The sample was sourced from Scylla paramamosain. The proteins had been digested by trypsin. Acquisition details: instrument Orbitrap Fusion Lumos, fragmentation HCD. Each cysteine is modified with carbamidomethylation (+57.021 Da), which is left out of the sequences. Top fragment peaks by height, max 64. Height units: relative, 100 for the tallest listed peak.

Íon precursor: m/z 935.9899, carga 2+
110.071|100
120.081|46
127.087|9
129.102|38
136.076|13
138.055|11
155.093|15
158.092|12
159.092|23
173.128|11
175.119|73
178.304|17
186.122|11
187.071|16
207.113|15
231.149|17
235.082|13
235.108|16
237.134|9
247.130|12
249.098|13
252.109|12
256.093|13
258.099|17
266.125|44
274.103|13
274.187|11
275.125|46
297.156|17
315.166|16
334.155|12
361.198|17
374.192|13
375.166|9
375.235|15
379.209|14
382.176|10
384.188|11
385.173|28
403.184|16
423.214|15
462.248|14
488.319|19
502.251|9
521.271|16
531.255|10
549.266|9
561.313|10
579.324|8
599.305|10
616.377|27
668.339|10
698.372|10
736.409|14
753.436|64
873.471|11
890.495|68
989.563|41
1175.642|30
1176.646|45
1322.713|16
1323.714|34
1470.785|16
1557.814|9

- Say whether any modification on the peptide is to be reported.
  No, none.

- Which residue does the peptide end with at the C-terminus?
  Arginine (R).

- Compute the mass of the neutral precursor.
  The m/z less the proton mass (1.00728), all multiplied by 2, is 1869.965 Da.

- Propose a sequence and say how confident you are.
  KGESFFWVHHQLTVR - confident, 99%

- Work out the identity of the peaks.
  110.071 immonium H; 120.081 immonium F; 158.092 y1-NH3; 159.092 immonium W; 175.119 y1; 186.122 b2; 187.071 internal GE; 207.113 internal SF-CO; 235.108 internal SF; 237.134 internal VH; 247.130 internal HH-CO; 256.093 internal GES-H2O; 266.125 internal HQ; 274.103 internal GES; 274.187 y2; 275.125 internal HH; 297.156 b3-H2O; 315.166 b3; 334.155 internal FW; 374.192 internal VHH; 375.235 y3; 379.209 internal HQL; 382.176 internal SFF; 384.188 b4-H2O; 385.173 b4-NH3; 403.184 internal HHQ; 423.214 internal WVH; 488.319 y4; 502.251 internal VHHQ; 521.271 a5; 531.255 b5-H2O; 549.266 b5; 579.324 y9-H2O(2+); 616.377 y5; 736.409 y6-NH3; 753.436 y6; 873.471 y7-NH3; 890.495 y7; 989.563 y8; 1175.642 y9; 1322.713 y10